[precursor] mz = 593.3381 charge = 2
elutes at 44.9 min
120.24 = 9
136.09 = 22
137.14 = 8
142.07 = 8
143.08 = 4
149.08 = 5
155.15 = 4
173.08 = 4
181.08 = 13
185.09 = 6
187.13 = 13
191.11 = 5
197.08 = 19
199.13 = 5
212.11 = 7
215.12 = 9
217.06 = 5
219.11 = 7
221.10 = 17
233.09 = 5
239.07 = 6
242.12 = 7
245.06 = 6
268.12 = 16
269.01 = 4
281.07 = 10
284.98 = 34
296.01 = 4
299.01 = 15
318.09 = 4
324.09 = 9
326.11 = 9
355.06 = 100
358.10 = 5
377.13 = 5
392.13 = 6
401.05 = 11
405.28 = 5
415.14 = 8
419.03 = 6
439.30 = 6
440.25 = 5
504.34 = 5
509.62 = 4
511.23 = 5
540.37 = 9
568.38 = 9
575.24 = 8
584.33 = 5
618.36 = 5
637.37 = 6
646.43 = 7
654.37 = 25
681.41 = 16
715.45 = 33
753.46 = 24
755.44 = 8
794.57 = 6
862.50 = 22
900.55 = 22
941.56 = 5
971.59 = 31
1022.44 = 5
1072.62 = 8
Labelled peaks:
y1: 155.15
y2: 212.11
y3: 326.11
y4: 439.30
y5: 540.37
y6: 654.37
y7: 753.46
y8: 900.55
y9: 971.59
y10: 1072.62
b2: 215.12
b6: 646.43
y6-NH3: 637.37
b2-H2O: 197.08
b3-H2O: 268.12
b4-H2O: 415.14
a2: 187.13
a4: 405.28
a5: 504.34
a6: 618.36
precursor-H2O 2+: 584.33
Imm-F: 120.24
Best match: LTAFVNTLNGK(+8.01) [very high]
Molecular formula: C47[13C]6H88N12[15N]2O16
Theoretical neutral mass: 1184.6645 Da
Precursor mass error: -2.4 ppm
Matched intensity: 35%
Cleavages seen: 10 of 10
Measured neutral mass: 1184.662 Da
Order not fixed by the main ion series: none

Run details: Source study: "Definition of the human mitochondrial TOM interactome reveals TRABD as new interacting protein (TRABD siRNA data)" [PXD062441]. The sample was taken from Homo sapiens. The study maps the human mitochondrial TOM complex interactome and identifies TRABD as a new interactor. In this dataset, HEK293 cells were treated with TRABD siRNA or non-targeting siRNA, SILAC labelled, and lysates were mixed to measure the effect of TRABD knockdown on the cellular proteome, in four biological replicates with a label switch. Sample details: strain: HEK293 Flp-In T-REx; material: whole cell lysate; medium: SILAC DMEM high glucose with 10% dialyzed FBS; time: 72 h after siRNA transfection; silac mix: TRABD siRNA versus non-targeting siRNA. The proteins were cleaved with trypsin. Instrument: Orbitrap Ascend (fragmentation by HCD). Low-resolution MS/MS; allow 0.5 m/z on fragment masses.